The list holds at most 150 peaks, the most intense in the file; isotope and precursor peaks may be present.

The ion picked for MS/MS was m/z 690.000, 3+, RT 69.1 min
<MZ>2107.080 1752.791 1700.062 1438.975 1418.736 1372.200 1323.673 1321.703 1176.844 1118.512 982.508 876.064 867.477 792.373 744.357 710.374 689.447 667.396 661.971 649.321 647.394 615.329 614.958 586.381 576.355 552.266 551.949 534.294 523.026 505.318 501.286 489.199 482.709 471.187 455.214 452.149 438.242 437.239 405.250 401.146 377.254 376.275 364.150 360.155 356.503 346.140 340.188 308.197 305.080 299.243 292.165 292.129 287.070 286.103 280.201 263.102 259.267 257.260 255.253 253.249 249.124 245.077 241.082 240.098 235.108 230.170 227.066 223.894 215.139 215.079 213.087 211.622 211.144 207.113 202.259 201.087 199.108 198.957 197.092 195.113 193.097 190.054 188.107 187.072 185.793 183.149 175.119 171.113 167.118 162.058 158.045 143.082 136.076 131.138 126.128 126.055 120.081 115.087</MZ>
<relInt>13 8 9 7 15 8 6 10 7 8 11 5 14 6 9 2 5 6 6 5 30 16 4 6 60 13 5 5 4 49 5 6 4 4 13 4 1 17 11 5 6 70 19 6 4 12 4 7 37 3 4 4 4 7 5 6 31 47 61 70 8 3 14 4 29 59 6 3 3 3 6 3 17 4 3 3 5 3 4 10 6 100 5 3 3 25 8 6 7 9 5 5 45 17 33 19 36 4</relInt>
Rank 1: (ac)-M(ox)DFTPPPIEDGYAAEK(tmt) (high)
Modified residues: acetylation on the N-terminus, oxidation on M1 and a TMT 6/10/11-plex tag on K16
Elemental formula: C90[13C]4H139N18[15N]O31S
Calculated monoisotopic mass: 2066.9710 Da
Intensity explained: 54%
Source protein: Inosine-5'-monophosphate dehydrogenase (KIW84_032991, A0A9D4XX99)
Protein positions: 1-16
Organism: Pisum sativum
Observed mass: 2066.978 Da
Labelled peaks: immonium F at 120.081; tag reporter at 126.128; tag reporter at 131.138; immonium Y at 136.076; a1 at 162.058; b1 at 190.054; whole tag at 230.170; b2-CH4SO at 241.082; b2-H2O at 287.070; internal-GYA at 292.129; internal-PPP at 292.165; b2 at 305.080; internal-PPI at 308.197; internal-PIE at 340.188; internal-DFT-H2O at 346.140; internal-DFT at 364.150; y1 at 376.275; internal-PPPI at 405.250; internal-PPIE at 437.239; internal-PPIE M+1 at 438.242; b3 at 452.149; internal-PIED at 455.214; b4-CH4SO at 489.199; y2 at 505.318; internal-PPPIE at 534.294; internal-PPIED at 552.266; y3 at 576.355; y4 at 647.394; internal-PPPIED at 649.321; y6 at 867.477; y7 at 982.508; y11 at 1418.736

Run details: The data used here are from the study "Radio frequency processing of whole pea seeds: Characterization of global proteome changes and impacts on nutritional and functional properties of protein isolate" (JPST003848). Organism: Lathyrus oleraceus subsp. oleraceus. Sample conditions: material: seed protein isolate. Enzyme used for proteolysis: trypsin. Run on Q Exactive.